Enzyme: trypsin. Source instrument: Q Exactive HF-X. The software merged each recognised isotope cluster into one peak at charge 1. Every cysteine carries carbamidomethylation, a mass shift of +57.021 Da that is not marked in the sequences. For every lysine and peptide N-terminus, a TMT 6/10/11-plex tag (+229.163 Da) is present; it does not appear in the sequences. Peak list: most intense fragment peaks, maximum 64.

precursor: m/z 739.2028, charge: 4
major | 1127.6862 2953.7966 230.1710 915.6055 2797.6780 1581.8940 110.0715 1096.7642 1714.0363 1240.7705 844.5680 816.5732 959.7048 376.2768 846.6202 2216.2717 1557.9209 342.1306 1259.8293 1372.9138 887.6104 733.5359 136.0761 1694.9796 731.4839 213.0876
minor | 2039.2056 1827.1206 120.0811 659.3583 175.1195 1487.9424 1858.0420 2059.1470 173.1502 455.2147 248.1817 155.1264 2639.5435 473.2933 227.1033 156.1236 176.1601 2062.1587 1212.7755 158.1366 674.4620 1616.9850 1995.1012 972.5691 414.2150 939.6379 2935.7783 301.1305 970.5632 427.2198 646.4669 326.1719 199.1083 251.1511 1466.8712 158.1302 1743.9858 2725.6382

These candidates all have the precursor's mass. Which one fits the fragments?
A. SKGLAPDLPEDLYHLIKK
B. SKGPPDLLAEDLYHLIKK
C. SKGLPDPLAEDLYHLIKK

SKGLAPDLPEDLYHLIKK, labeled A. Matched b and y ions: 23 for A, 16 for B and 17 for C.

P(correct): 99%
Interpreted peaks: y1 376.2768, y2 733.5359, y3 846.6202, y4 959.7048, y5 1096.7642, y6 1259.8293, y7 1372.9138, y8 1487.9424, y9 1616.9850, y10 1714.0363, y11 1827.1206, y13 2039.2056, b2 674.4620, b3 731.4839, b4 844.5680, b5 915.6055, b7 1127.6862, b8 1240.7705, b10 1466.8712, b11 1581.8940, b12 1694.9796, b13 1858.0420, b14 1995.1012, a2 646.4669, a4 816.5732, a5 887.6104, a8 1212.7755, precursor 2953.7966, PE-CO internal 199.1083, PD internal 213.0876, PE internal 227.1033, HL internal 251.1511, YH internal 301.1305, PDL internal 326.1719, PED internal 342.1306, LYH internal 414.2150, DLPE internal 455.2147, imm. H 110.0715, imm. Y 136.0761, intact tag 230.1710